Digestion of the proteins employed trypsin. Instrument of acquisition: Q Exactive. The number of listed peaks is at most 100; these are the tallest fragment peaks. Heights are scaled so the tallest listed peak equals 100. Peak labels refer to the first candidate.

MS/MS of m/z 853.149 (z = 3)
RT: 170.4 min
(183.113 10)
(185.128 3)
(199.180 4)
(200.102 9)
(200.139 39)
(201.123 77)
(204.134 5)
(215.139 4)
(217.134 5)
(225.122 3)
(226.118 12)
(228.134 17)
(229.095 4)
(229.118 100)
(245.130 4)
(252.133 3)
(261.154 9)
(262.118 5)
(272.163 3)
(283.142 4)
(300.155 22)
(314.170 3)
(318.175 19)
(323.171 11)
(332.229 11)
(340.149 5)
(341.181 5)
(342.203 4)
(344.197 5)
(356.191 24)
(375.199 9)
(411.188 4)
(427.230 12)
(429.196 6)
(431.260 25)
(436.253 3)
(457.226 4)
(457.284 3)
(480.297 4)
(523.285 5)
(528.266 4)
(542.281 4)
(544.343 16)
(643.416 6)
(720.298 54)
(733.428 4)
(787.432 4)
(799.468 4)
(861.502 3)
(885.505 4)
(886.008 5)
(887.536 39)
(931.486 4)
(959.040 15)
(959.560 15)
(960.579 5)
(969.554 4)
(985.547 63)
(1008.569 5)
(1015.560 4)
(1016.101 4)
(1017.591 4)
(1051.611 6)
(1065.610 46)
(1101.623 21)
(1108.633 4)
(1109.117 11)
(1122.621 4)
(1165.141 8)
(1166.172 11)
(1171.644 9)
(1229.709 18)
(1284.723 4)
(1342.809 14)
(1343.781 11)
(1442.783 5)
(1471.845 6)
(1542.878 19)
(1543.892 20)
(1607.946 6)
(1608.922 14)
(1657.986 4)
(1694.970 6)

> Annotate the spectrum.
{"y2": 261.154, "y3": 318.175, "y4": 431.260, "y5": 544.343, "y6": 643.416, "y8": 887.536, "y10": 1101.623, "y11": 1229.709, "y12": 1342.809, "y13": 1471.845, "y14": 1542.878, "y16^2": 885.505, "y17^2": 959.040, "y20^2": 1108.633, "y21^2": 1165.141, "b2": 229.118, "b3": 342.203, "b4": 457.226, "b5": 528.266, "a2": 201.123, "int. AL": 185.128, "int. NI-CO": 200.139, "int. NI": 228.134, "int. FN": 262.118, "int. LDA": 300.155, "int. IAE": 314.170, "int. VPF": 344.197, "int. LFN": 375.199, "int. ELDA": 429.196, "y16^2 M+1": 886.008, "y14 M+1": 1543.892}

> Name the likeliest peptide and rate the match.
VELDALFNIAELKDVPFVILGNK
Confidence in the match: 99%

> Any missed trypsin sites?
Missed after K13; count 1.

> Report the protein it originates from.
Small COPII coat GTPase SAR1 (SAR1, P20606), residues 111 to 133.

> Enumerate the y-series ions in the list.
y2, y3, y4, y5, y6, y8, y10, y11, y12, y13, y14, y16, y17, y20 and y21.

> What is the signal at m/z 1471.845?
m/z 1471.845 is assigned as y13, that is, the last 13 residues (ELKDVPFVILGNK), charge 1+.